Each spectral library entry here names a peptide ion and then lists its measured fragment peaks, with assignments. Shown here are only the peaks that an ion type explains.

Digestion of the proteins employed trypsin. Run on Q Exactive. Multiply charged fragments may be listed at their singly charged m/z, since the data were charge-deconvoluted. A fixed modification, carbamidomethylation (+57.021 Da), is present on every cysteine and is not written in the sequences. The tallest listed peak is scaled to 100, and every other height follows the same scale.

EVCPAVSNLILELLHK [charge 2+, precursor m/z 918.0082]
102.055, 7 a1
110.071, 27 imm(H)
129.102, 16 y1-18
130.086, 7 y1-17
133.043, 100 imm(C(cam))
147.112, 15 y1
201.123, 26 a2
211.108, 14 b2-18
229.118, 14 b2
266.160, 9 y2-18
268.165, 12 internal-PAV
284.171, 17 y2
315.167, 3 internal-SNL
329.127, 33 internal-CPA
355.197, 5 internal-PAVS
371.136, 32 b3-18
389.147, 12 b3
397.256, 5 y3
428.194, 6 internal-VCPA
468.190, 5 b4-18
510.337, 5 y4
539.227, 10 b5-18
752.458, 11 y6
803.944, 5 y14^2
865.540, 21 y7
1179.703, 18 y10
1446.867, 12 y13
Probability correct: 0.99

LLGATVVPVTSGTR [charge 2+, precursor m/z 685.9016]
175.118, 16 y1
199.180, 43 a2
212.102, 6 internal-GAT-18
227.174, 21 b2
230.114, 6 internal-GAT
242.148, 10 internal-LGA
284.196, 22 b3
329.179, 7 internal-GATV
397.242, 9 internal-TVVP
537.335, 6 b6-18
717.385, 100 y7
816.453, 40 y8
915.525, 13 y9
1016.567, 30 y10
1144.628, 27 y12
Probability correct: 0.99

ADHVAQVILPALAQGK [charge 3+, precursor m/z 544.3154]
101.071, 5 imm(Q)
110.071, 31 imm(H)
129.102, 19 y1-18
130.086, 15 y1-17
141.102, 13 internal-PA-28
147.112, 14 y1
169.097, 20 internal-PA
185.128, 4 internal-AL
200.103, 3 internal-AQ
204.134, 5 y2
212.103, 5 b4^2
228.134, 3 internal-QV
237.133, 3 internal-HV
282.180, 11 internal-LPA
306.117, 3 b3-18
314.182, 5 y3-18
315.165, 7 y3-17
324.128, 16 b3
332.191, 5 y3
353.217, 6 internal-PALA
395.202, 4 a4
403.229, 11 y4
423.195, 11 b4
481.275, 4 internal-PALAQ
494.234, 8 b5
587.348, 12 y6
622.292, 35 b6
684.401, 100 y7
721.359, 64 b7
797.484, 3 y8
834.436, 15 b8
Probability correct: 0.99